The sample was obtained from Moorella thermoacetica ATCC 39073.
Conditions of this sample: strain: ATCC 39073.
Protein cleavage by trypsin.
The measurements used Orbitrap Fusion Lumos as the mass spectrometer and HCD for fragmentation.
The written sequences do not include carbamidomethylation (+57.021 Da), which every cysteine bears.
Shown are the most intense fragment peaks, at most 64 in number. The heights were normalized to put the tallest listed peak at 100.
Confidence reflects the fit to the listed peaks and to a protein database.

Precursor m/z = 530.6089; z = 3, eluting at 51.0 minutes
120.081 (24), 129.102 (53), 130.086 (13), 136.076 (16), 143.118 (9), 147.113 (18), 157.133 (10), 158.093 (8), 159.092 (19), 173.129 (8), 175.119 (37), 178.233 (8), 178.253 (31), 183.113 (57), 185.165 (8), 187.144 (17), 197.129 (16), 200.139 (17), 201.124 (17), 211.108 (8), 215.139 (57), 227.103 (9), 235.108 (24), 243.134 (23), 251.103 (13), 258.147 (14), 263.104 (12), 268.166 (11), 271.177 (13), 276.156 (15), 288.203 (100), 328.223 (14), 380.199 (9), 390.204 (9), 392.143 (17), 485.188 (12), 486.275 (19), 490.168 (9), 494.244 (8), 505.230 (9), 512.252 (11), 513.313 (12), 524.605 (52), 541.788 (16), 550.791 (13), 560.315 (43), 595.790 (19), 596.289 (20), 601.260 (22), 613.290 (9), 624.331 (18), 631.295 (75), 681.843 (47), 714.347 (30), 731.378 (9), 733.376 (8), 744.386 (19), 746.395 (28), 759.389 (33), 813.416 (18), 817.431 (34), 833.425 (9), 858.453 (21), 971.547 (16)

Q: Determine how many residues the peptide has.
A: Residues: 13.

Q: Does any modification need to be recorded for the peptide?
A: No, nothing to report.

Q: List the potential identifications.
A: {"QVDFELVKPEEEK": "near certain, 99%"}

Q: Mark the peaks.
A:
120.081	Imm-F
129.102	y1-H2O
130.086	y1-NH3
147.113	y1
200.139	a2
211.108	b2-NH3
258.147	y2-H2O
276.156	y2
380.199	y6++
390.204	FEL internal
392.143	DFE internal
485.188	PEEE internal
486.275	y8++
505.230	DFEL internal
524.605	prec-H2O+++
541.788	y9-H2O++
550.791	y9++
601.260	b5-H2O
613.290	y5-H2O
624.331	y10++
631.295	y5
681.843	y11++
714.347	b6-H2O
731.378	y12++
759.389	y6
813.416	b7-H2O
858.453	y7
971.547	y8

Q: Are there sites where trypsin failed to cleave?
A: None present.

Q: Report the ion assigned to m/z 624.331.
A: At m/z 624.331 the ion is y10++, which denotes the last 10 residues (FELVKPEEEK), charge 2+.

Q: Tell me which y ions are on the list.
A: y1, y2, y5, y6, y7, y8, y9, y10, y11 and y12.